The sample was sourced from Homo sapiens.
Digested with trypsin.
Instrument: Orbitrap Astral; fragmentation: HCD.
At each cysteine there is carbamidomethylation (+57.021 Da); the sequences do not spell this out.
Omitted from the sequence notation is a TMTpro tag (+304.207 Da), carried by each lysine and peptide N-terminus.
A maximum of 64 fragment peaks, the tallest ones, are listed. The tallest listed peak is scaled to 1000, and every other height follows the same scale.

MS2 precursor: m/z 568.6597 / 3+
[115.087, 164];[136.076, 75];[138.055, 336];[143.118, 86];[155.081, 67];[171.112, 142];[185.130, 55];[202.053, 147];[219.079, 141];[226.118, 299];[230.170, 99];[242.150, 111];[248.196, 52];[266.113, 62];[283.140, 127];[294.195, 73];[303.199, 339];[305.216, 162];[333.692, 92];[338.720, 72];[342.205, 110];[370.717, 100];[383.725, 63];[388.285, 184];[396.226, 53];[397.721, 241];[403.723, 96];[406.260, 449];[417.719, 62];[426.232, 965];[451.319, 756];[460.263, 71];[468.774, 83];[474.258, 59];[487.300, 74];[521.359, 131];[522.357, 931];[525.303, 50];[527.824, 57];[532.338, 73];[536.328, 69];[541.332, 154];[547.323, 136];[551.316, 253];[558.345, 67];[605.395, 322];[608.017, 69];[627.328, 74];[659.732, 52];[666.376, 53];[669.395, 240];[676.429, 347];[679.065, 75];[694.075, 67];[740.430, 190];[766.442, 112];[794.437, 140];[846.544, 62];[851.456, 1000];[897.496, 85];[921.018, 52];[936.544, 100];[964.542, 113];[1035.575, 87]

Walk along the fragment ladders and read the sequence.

The precursor ion at m/z 568.6597 carries charge 3+, so its neutral mass is 1702.957 Da.

The y-ion series, read from the C-terminus, with a start of 19.018 (water plus a proton):
y1 451.319: +432.301 = K(+304.21)
y2 522.357: +71.038 = A
y3 669.395: +147.038 = M(+15.99)
y4 740.430: +71.035 = A
MH+ - last y ion: 963.53 = a stretch of undetermined residues

Here is the b series, read from the N-terminus and starting from a proton (1.007):
b1 406.260: +405.253 = T with the terminal +304.21
b3 666.376: +260.116 = a gap (could be L/I + M(+15.99), or P + Y, in either order)
b4 794.437: +128.061 = Q
b5 851.456: +57.019 = G
b6 964.542: +113.086 = L/I
b7 1035.575: +71.033 = A
MH+ minus water minus the last b ion: 650.38 = a stretch of undetermined residues

These steps get as far as T<260.116>QGLAM[+15.9949]AK, leaving the gaps open. Mass does not tell L from I, so L stands for either.

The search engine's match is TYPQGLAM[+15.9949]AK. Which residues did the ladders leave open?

YP weighs 260.116, for the gap of 260.116.
Peptide mass: 1702.957 Da (calculated).

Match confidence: high
Explained peaks: 136.076 = immonium Y | 143.118 = int. GL-CO | 171.112 = int. GL | 185.130 = int. LA | 219.079 = int. AM[+15.9949] | 226.118 = int. PQ | 242.150 = int. GLA | 283.140 = int. PQG | 305.216 = tag ion | 338.720 = y4-CH4SO^2+ | 370.717 = y4^2+ | 396.226 = int. PQGL | 406.260 = b1 | 451.319 = y1 | 522.357 = y2 | 541.332 = a2 | 547.323 = precursor-CH4SO^3+ | 551.316 = b2-H2O | 605.395 = y3-CH4SO | 666.376 = b3 | 669.395 = y3 | 676.429 = y4-CH4SO | 740.430 = y4 | 766.442 = a4 | 794.437 = b4 | 851.456 = b5 | 936.544 = a6 | 964.542 = b6 | 1035.575 = b7